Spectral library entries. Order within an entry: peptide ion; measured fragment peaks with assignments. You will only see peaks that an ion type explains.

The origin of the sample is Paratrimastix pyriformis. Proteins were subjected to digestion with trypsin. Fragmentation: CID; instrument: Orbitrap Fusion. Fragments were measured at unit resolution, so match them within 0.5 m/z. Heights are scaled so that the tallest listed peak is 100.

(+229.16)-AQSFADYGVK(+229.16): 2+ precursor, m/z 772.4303
> m/z: 301.2; Int: 9.4 (b1)
> m/z: 376.4; Int: 26.8 (y1)
> m/z: 401.2; Int: 3.3 (a2)
> m/z: 429.4; Int: 8.7 (b2)
> m/z: 457.3; Int: 5.5 (y2-H2O)
> m/z: 475.3; Int: 5.5 (y2)
> m/z: 488.3; Int: 4.1 (a3)
> m/z: 516.3; Int: 8.3 (b3)
> m/z: 532.3; Int: 14.1 (y3)
> m/z: 635.3; Int: 5.5 (a4)
> m/z: 645.5; Int: 3.9 (b4-H2O)
> m/z: 663.3; Int: 13.0 (b4)
> m/z: 695.3; Int: 98.7 (y4)
> m/z: 696.4; Int: 8.4 (y4 isotope)
> m/z: 734.4; Int: 10.8 (b5)
> m/z: 763.5; Int: 35.2 (precursor-H2O++)
> m/z: 792.4; Int: 9.7 (y5-H2O)
> m/z: 810.5; Int: 12.0 (y5)
> m/z: 849.4; Int: 100.0 (b6)
> m/z: 881.5; Int: 13.0 (y6)
> m/z: 1012.5; Int: 9.0 (b7)
> m/z: 1028.5; Int: 9.6 (y7)
> m/z: 1069.6; Int: 9.9 (b8)
> m/z: 1115.6; Int: 15.8 (y8)
> m/z: 1140.7; Int: 3.3 (a9)
> m/z: 1168.7; Int: 15.6 (b9)
> m/z: 1226.8; Int: 5.1 (y9-NH3)
> m/z: 1243.7; Int: 9.2 (y9)
How sure: very strong